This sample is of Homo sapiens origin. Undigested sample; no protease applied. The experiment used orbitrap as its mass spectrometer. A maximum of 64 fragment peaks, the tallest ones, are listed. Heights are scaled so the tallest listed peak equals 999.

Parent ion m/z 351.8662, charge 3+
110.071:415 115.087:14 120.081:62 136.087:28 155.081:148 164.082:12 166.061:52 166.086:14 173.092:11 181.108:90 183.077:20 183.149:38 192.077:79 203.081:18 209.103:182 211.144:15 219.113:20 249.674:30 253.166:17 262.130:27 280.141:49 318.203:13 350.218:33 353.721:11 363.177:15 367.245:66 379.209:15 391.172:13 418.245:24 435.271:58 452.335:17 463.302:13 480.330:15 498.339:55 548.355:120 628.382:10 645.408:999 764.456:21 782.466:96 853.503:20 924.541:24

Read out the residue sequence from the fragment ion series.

Precursor at m/z 351.8662 and 3+, hence neutral mass 1052.577 Da.

y series, reading in from the C-terminus, initial value water plus a proton (19.018):
y1 166.086: +147.068 = F
y3 435.271: +269.185 = perhaps L/I + R (order unknown)
y4 548.355: +113.084 = L/I
y5 645.408: +97.053 = P
y6 782.466: +137.058 = H
y7 853.503: +71.037 = A
y8 924.541: +71.038 = A
Delta mass, final y ion to intact peptide (MH+): 129.04 = E

These singly charged ions give only part of the sequence: EAAHPL[269.185]F. Leu and Ile weigh the same, so both are written L.

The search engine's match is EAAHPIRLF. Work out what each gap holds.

Gap 269.185 -> RL (269.185)
Whole peptide: calculated 1052.577 Da, measured 1052.577.

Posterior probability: 0.99
Peak annotations:
imm(H): 110.07
imm(F): 120.08
y1: 166.09
a2: 173.09
AH-CO internal: 181.11
b2-H2O: 183.08
PI-CO internal: 183.15
AH internal: 209.10
PI internal: 211.14
AAH internal: 280.14
PIR internal: 367.25
b7-H2O++: 379.21
b4-H2O: 391.17
y3-NH3: 418.25
y3: 435.27
PIRL internal: 480.33
y4: 548.36
y5-NH3: 628.38
y5: 645.41
y6: 782.47
y7: 853.50
y8: 924.54